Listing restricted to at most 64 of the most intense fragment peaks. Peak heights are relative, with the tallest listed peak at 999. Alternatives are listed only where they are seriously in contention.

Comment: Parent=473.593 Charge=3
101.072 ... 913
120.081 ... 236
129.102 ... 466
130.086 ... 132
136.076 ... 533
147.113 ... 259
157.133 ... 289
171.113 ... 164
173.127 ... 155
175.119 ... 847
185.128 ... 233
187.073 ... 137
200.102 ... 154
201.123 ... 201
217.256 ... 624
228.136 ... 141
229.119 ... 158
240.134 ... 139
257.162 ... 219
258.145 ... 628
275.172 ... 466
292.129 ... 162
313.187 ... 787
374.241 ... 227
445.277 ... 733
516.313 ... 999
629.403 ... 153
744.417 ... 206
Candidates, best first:
1) LAQYQADLAAVQK (0.99)
Chemical formula: C63H103N17O20
Cleavages seen: 8 of 12
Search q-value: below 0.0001
Neutral mass: 1417.757 Da
Order not shown by the fragments: L1-A2, Y4-D7
Peak identities: 101.072 is immonium Q | 129.102 is y(1)-H2O | 130.086 is y(1)-NH3 | 136.076 is immonium Y | 147.113 is y(1) | 157.133 is a(2) | 171.113 is int(AV) | 185.128 is b(2) | 187.073 is int(AD) | 200.102 is int(AQ) | 201.123 is int(DL-CO) | 228.136 is int(VQ) | 229.119 is int(DL) | 257.162 is y(2)-H2O | 258.145 is y(2)-NH3 | 275.172 is y(2) | 292.129 is int(QY) | 313.187 is b(3) | 374.241 is y(3) | 445.277 is y(4) | 516.313 is y(5) | 629.403 is y(6)

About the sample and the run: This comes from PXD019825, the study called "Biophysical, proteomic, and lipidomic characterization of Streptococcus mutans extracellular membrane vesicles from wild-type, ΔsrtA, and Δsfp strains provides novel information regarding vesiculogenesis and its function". The material is from Streptococcus mutans serotype C. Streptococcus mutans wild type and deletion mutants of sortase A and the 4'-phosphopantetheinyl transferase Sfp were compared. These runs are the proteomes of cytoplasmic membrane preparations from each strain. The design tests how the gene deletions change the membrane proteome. Digestion protease: trypsin. Instrument | Q Exactive HF.